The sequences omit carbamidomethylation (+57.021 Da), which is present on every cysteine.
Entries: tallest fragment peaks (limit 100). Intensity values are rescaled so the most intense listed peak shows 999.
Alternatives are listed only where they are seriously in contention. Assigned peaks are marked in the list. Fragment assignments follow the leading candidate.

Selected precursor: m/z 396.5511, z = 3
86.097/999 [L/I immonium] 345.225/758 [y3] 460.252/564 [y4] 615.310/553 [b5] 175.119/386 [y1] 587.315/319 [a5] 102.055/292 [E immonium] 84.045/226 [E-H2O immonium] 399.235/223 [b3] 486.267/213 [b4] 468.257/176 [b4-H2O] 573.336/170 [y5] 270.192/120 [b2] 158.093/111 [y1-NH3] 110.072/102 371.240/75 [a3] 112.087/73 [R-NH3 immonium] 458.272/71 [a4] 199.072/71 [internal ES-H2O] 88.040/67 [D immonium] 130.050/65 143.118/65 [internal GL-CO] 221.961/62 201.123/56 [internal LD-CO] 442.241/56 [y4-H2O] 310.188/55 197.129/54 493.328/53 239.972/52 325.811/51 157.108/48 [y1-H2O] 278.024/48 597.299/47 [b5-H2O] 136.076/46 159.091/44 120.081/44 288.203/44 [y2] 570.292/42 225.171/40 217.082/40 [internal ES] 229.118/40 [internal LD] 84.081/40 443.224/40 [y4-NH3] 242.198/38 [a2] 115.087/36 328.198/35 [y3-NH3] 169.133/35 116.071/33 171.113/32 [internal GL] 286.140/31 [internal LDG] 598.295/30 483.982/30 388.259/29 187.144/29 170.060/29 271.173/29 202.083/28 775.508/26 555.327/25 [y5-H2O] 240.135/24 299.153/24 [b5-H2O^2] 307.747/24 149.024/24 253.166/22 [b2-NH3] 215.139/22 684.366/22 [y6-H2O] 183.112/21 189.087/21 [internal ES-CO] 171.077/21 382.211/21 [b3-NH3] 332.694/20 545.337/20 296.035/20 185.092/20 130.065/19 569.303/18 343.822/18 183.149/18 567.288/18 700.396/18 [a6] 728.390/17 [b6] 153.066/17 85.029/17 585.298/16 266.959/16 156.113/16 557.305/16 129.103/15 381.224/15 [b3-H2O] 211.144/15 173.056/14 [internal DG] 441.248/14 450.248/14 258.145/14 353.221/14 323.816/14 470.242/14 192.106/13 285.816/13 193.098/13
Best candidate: RLESELDGLR, probability 99%
Monoisotopic mass: 1186.6306 Da
Backbone bonds with an ion: 8 of 9
Organism: Mus musculus
Residues the ladder does not order: R1-L2

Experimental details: Sample from Mus musculus. Experimental condition: strain: C57BL/6; material: liver; health: healthy adult male; extract: tryptic and Lys-C peptides; mix: light and heavy dimethyl-labelled liver digest 1:1. Enzyme: trypsin. MS instrument: Q Exactive.